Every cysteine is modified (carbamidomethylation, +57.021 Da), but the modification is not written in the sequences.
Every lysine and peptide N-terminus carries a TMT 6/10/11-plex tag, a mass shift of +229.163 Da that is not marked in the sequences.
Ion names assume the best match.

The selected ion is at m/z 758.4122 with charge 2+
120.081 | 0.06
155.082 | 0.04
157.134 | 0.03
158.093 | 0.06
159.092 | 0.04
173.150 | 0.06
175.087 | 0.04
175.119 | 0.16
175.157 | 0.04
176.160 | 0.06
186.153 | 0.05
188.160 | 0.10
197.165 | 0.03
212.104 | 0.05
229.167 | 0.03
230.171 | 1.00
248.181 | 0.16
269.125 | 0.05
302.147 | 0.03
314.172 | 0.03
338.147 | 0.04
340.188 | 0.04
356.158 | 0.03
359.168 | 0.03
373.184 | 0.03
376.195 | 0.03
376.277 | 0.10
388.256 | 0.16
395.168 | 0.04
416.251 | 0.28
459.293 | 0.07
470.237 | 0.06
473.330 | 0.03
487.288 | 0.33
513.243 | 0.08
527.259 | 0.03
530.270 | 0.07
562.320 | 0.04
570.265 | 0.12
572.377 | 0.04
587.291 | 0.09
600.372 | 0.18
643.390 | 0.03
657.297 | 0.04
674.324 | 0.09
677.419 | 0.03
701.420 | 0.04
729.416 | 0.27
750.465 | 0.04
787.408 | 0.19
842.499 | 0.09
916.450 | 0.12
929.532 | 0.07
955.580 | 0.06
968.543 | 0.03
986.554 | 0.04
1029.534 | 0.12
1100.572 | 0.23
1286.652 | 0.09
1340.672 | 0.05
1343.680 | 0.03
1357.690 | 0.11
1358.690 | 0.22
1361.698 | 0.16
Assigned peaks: 175.12 -> y1 +R | 376.20 -> y4 +GGS | 530.27 -> y6 +PG | 587.29 -> y7 +G | 674.32 -> y8 +S | 787.41 -> y9 +L | 916.45 -> y10 +E | 1029.53 -> y11 +I | 1100.57 -> y12 +A | 416.25 -> b1 +W | 487.29 -> b2 +A | 600.37 -> b3 +I | 729.42 -> b4 +E | 842.50 -> b5 +L | 929.53 -> b6 +S | 986.55 -> b7 +G | 158.09 -> y1-NH3 | 302.15 -> y3-NH3 | 359.17 -> y4-NH3 | 513.24 -> y6-NH3 | 570.27 -> y7-NH3 | 657.30 -> y8-NH3 | 968.54 -> b7-H2O | 388.26 -> a1 | 459.29 -> a2 | 572.38 -> a3 | 701.42 -> a4 | 155.08 -> int GP | 212.10 -> int GPG | 269.13 -> int GPGG | 314.17 -> int AIE | 356.16 -> int PGGGS | 159.09 -> imm. W | 230.17 -> intact tag
Possible sequences: {"WAIELSGPGGGSR": "firm, 99%"}
Molecular formula: C64[13C]4H107N18[15N]O20
Monoisotopic mass: 1514.8044 Da
Precursor error: +3.6 ppm
Intensity explained: 70%
Backbone bonds with an ion: 9 of 12
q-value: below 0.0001
Organism: Mus musculus

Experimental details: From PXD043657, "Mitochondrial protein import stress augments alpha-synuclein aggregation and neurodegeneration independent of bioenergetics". The sample material stems from Mus musculus. Protein digestion was performed with trypsin. Acquisition instrument: Orbitrap Fusion Lumos.